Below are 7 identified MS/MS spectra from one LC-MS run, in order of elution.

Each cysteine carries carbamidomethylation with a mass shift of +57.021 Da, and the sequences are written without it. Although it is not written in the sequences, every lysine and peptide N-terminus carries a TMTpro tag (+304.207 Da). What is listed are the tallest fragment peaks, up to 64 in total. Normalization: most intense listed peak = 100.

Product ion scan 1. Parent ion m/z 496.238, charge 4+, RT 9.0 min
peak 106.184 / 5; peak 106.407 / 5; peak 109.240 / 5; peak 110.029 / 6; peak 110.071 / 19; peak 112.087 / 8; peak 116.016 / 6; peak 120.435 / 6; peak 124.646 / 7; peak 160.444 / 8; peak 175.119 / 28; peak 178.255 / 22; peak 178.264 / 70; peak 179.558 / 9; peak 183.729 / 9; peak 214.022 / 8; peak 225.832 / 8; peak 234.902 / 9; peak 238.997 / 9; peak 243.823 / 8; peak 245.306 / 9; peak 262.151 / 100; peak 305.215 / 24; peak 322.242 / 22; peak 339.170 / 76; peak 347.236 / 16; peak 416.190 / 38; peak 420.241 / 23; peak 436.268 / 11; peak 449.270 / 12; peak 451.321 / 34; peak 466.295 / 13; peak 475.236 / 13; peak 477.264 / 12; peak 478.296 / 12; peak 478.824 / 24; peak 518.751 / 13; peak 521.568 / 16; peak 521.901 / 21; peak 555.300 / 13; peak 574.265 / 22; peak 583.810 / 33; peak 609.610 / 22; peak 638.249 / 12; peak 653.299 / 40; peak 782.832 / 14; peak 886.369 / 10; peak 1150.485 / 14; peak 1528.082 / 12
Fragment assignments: y1 at 175.119 | y2 at 262.151 | y6++ at 339.170 | y16+++ at 521.568 | b1 at 420.241 | b2 at 477.264 | b7++ at 475.236 | b8++ at 518.751 | b11++ at 653.299 | b15+++ at 574.265 | y4-H2O at 416.190 | a2 at 449.270 | R-NH3 immonium at 112.087 | tag ion at 305.215 | y16+++ 13C at 521.901
Possible identities: {"DGGSRGDSPGDSRGDSR": "90%"}
Backbone bonds with an ion: 7 of 16; Stretches of unproven order: G3-D7, P9-D11, S12-D15

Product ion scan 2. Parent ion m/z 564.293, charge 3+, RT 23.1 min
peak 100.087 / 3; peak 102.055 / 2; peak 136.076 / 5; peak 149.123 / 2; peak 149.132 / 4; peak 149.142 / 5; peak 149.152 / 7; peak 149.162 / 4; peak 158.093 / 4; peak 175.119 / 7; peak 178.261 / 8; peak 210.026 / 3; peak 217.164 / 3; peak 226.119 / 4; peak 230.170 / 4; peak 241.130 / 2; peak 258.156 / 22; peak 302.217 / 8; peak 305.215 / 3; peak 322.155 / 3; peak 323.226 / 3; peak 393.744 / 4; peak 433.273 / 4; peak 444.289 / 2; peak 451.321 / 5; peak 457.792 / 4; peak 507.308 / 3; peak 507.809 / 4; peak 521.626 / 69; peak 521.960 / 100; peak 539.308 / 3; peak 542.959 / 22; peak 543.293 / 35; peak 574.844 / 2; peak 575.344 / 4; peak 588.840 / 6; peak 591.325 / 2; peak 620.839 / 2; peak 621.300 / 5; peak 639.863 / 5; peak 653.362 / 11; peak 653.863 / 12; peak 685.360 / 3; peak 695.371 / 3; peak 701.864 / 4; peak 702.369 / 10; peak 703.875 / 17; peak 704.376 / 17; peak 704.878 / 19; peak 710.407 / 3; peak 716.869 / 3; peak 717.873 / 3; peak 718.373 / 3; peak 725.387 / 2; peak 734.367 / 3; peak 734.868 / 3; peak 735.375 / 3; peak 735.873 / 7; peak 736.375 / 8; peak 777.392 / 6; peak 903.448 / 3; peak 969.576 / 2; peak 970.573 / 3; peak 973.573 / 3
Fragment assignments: y1 at 175.119 | y2 at 322.155 | b7++ at 539.308 | b8++ at 620.839 | b9++ at 685.360 | y1-NH3 at 158.093 | y2-CH4SO at 258.156 | y5-CH4SO at 621.300 | y7-CH4SO at 777.392 | b2-NH3 at 591.325 | prec-CH4SO+++ at 542.959 | E immonium at 102.055 | Y immonium at 136.076 | tag ion at 305.215 | prec-CH4SO+++ 13C at 543.293
Possible identities: {"RM(ox)IEGVAYEM(ox)R": "90%"}
Backbone bonds with an ion: 4 of 10; Stretches of unproven order: R1-A7

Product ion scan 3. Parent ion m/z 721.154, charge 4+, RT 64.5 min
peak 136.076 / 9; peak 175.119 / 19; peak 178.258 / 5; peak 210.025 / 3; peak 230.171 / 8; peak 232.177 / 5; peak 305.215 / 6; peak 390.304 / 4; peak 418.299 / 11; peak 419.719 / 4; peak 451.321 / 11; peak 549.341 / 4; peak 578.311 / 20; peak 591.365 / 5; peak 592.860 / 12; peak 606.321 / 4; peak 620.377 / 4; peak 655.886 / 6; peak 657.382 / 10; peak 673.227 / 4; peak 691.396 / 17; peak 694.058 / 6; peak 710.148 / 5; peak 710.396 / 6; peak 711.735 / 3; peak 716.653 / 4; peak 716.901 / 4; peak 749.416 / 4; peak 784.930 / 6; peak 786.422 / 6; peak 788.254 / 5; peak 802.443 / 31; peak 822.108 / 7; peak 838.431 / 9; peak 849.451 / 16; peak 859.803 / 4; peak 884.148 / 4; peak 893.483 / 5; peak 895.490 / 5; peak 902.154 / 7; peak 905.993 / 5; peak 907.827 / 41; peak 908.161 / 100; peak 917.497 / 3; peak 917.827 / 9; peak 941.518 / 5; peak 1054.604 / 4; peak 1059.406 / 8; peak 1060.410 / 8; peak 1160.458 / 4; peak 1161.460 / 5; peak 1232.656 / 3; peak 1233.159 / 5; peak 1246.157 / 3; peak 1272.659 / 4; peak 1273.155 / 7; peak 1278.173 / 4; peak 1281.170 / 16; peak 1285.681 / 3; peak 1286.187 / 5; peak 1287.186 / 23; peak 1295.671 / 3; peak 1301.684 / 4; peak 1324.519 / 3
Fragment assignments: y1 at 175.119 | y5 at 606.321 | y7 at 802.443 | y10++ at 592.860 | y11++ at 657.382 | y13++ at 786.422 | y15+++ at 711.735 | y18++ at 1232.656 | y18+++ at 822.108 | b1 at 418.299 | b2 at 549.341 | b3 at 620.377 | b4 at 749.416 | b5++ at 591.365 | b6++ at 655.886 | b8++ at 784.930 | b9++ at 849.451 | b10++ at 905.993 | b12+++ at 694.058 | y8-NH3 at 941.518 | y9-NH3 at 1054.604 | a1 at 390.304 | prec-H2O++++ at 716.653 | prec-NH3++++ at 716.901 | EKE internal at 691.396 | tag ion at 305.215 | y18++ 13C at 1233.159
Possible identities: {"IMAEKEEEELLRPVTTTQR": "99%"}
Backbone bonds with an ion: 12 of 18; Stretches of unproven order: L11-R12, P13-V14, T15-Q18

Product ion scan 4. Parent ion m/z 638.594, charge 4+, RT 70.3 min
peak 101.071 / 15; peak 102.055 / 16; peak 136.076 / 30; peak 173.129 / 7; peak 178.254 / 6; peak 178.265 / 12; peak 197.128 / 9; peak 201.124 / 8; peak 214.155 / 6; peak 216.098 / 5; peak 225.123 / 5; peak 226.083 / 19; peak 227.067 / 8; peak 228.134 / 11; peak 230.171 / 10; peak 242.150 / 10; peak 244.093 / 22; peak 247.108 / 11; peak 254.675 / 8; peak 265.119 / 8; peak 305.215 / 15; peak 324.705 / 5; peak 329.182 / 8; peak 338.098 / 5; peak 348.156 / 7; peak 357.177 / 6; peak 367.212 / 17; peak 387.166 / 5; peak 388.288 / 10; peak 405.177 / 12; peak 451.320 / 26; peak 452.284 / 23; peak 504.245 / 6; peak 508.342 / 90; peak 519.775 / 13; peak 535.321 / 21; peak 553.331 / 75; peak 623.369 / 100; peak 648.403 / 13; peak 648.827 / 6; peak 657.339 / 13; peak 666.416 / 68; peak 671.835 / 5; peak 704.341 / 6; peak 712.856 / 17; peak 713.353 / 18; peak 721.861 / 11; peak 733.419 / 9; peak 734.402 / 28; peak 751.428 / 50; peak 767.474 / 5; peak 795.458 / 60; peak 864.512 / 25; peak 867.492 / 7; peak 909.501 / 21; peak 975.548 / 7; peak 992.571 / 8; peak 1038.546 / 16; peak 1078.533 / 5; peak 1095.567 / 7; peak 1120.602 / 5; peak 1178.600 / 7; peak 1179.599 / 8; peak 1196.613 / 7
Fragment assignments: y1 at 451.320 | y2 at 508.342 | y2++ at 254.675 | y3 at 623.369 | y4 at 751.428 | y5 at 864.512 | y6 at 992.571 | b1 at 452.284 | b2 at 553.331 | b3 at 666.416 | b4 at 795.458 | b5 at 909.501 | b6 at 1038.546 | b7 at 1095.567 | b8 at 1196.613 | y4-H2O at 733.419 | y4-NH3 at 734.402 | y4-H2O++ at 367.212 | y6-NH3 at 975.548 | b2-H2O at 535.321 | b3-H2O at 648.403 | b7-NH3 at 1078.533 | b8-H2O at 1178.600 | TV-CO internal at 173.129 | TV internal at 201.124 | QI-CO internal at 214.155 | EN-CO internal at 216.098 | EN-H2O internal at 226.083 | VQ internal at 228.134 | QI internal at 242.150 | EN internal at 244.093 | TY-H2O internal at 247.108 | TY internal at 265.119 | TVQ internal at 329.182 | IEN internal at 357.177 | Q immonium at 101.071 | E immonium at 102.055 | Y immonium at 136.076 | tag ion at 305.215 | b8-H2O 13C at 1179.599
Possible identities: {"FTIENEGTYTVQIQDGK": "99%"}
Backbone bonds with an ion: 14 of 16; Stretches of unproven order: Y9-V11

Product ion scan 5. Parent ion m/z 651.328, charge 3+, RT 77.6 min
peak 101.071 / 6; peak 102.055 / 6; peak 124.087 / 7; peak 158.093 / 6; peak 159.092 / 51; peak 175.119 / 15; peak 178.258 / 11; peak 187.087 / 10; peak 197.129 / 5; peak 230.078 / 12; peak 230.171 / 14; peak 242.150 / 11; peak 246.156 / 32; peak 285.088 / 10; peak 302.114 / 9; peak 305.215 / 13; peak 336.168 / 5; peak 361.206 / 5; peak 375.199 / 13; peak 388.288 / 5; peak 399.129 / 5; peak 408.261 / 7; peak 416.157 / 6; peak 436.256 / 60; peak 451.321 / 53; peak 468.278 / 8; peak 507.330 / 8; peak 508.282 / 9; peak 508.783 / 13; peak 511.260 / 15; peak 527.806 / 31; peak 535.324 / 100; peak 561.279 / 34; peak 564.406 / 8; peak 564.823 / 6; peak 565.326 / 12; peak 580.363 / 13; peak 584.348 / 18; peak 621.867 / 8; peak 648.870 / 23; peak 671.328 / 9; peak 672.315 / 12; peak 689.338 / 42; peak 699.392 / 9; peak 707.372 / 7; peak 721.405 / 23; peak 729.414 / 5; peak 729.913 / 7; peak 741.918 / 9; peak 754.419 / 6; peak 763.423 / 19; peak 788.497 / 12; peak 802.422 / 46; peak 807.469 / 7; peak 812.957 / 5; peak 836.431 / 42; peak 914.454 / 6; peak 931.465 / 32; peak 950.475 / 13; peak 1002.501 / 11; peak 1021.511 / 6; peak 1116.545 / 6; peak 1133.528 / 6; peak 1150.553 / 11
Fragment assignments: y1 at 175.119 | y2 at 246.156 | y3 at 375.199 | y4 at 561.279 | y5 at 689.338 | y6 at 802.422 | y7 at 931.465 | y8 at 1002.501 | y9 at 1116.545 | b1 at 436.256 | b2 at 535.324 | b3 at 721.405 | b4 at 836.431 | b5 at 950.475 | b6 at 1021.511 | b7 at 1150.553 | y1-NH3 at 158.093 | y5-H2O at 671.328 | y5-NH3 at 672.315 | y5-H2O++ at 336.168 | b7-NH3 at 1133.528 | a1 at 408.261 | a2 at 507.330 | DN internal at 230.078 | IQ internal at 242.150 | WD internal at 302.114 | WDN internal at 416.157 | Q immonium at 101.071 | E immonium at 102.055 | W immonium at 159.092 | tag ion at 305.215
Possible identities: {"MVWDNAEIQWEAR": "99%"}
Backbone bonds with an ion: 12 of 12; Stretches of unproven order: none

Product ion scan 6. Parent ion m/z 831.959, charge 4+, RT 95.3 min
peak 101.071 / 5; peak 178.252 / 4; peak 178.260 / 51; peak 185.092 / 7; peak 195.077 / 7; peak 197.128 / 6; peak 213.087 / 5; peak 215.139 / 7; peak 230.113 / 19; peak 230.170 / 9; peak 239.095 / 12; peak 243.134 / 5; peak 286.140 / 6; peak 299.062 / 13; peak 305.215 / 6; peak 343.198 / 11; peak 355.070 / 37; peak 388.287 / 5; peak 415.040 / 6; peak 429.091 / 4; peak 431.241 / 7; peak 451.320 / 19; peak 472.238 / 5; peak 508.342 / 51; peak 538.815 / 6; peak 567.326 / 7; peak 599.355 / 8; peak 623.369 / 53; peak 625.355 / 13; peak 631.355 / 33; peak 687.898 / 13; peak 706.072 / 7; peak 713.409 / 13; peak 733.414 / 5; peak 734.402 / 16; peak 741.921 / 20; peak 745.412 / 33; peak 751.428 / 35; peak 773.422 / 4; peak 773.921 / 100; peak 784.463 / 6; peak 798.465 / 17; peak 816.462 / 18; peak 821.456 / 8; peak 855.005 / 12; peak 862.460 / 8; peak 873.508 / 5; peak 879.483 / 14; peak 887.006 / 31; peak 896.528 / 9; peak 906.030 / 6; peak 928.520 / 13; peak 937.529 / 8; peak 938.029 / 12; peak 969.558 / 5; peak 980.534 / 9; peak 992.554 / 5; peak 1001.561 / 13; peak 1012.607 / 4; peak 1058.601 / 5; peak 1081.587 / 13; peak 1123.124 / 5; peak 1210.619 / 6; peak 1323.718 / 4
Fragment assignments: y1 at 451.320 | y2 at 508.342 | y3 at 623.369 | y4 at 751.428 | y5 at 879.483 | y6 at 980.534 | y7 at 1081.587 | y8 at 1210.619 | y9 at 1323.718 | b6++ at 538.815 | b7++ at 567.326 | b8++ at 631.355 | b9++ at 687.898 | b10++ at 745.412 | b11++ at 773.921 | b13++ at 887.006 | b14++ at 937.529 | b15++ at 1001.561 | y4-H2O at 733.414 | y4-NH3 at 734.402 | y5-NH3 at 862.460 | y5-H2O++ at 431.241 | b12-H2O++ at 821.456 | b14-H2O++ at 928.520 | b15-H2O++ at 992.554 | IT-H2O internal at 197.128 | IT internal at 215.139 | TQ internal at 230.113 | LE internal at 243.134 | IDG internal at 286.140 | ITQ internal at 343.198 | TQLE internal at 472.238 | Q immonium at 101.071 | tag ion at 305.215 | b14++ 13C at 938.029
Possible identities: {"RVQQM(ox)IGQIDGLITQLETTQQDGK": "99%"}
Backbone bonds with an ion: 17 of 23; Stretches of unproven order: R1-I6

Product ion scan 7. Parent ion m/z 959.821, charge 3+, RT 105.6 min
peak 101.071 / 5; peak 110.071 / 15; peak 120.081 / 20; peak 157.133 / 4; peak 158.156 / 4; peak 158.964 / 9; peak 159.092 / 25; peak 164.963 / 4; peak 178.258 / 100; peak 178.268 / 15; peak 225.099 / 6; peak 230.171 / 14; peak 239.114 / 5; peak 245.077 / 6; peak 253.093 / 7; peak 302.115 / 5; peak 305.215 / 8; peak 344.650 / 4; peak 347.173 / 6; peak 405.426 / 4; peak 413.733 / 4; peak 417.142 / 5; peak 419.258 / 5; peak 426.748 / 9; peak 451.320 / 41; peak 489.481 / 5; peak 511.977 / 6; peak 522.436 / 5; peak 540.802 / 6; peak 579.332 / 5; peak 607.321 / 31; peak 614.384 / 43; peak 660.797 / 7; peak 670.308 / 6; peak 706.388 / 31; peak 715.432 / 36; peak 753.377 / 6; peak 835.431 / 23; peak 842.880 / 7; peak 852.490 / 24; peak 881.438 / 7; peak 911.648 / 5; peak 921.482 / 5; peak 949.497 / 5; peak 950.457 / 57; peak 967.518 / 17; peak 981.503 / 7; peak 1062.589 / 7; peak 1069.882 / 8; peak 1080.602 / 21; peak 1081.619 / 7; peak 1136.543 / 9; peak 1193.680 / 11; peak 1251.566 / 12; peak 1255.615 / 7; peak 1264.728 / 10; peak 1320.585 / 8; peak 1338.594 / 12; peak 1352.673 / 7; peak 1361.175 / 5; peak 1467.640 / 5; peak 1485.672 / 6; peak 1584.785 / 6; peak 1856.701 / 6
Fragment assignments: y1 at 451.320 | y2 at 614.384 | y3 at 715.432 | y4 at 852.490 | y4++ at 426.748 | y5 at 967.518 | y6 at 1080.602 | y6++ at 540.802 | y7 at 1193.680 | y8 at 1264.728 | b1 at 419.258 | b3 at 607.321 | b4 at 706.388 | b5 at 835.431 | b6 at 950.457 | b7 at 1136.543 | b8 at 1251.566 | b9 at 1338.594 | b10 at 1485.672 | y6-H2O at 1062.589 | b9-H2O at 1320.585 | DH-CO internal at 225.099 | HT internal at 239.114 | ED internal at 245.077 | DH internal at 253.093 | DW internal at 302.115 | FQA internal at 347.173 | DWD internal at 417.142 | Q immonium at 101.071 | H immonium at 110.071 | F immonium at 120.081 | W immonium at 159.092 | tag ion at 305.215
Possible identities: {"NGMVEDWDSFQAILDHTYK": "99%"}
Backbone bonds with an ion: 17 of 18; Stretches of unproven order: G2-M3

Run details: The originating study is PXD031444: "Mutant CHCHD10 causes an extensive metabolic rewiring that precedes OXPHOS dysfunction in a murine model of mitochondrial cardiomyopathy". Organism(s): Mus musculus. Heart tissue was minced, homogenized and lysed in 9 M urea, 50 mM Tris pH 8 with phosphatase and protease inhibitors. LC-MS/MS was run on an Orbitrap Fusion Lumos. Recorded for this sample: material: heart. The digestion used trypsin. Instrument: Orbitrap Fusion Lumos (fragmentation by HCD).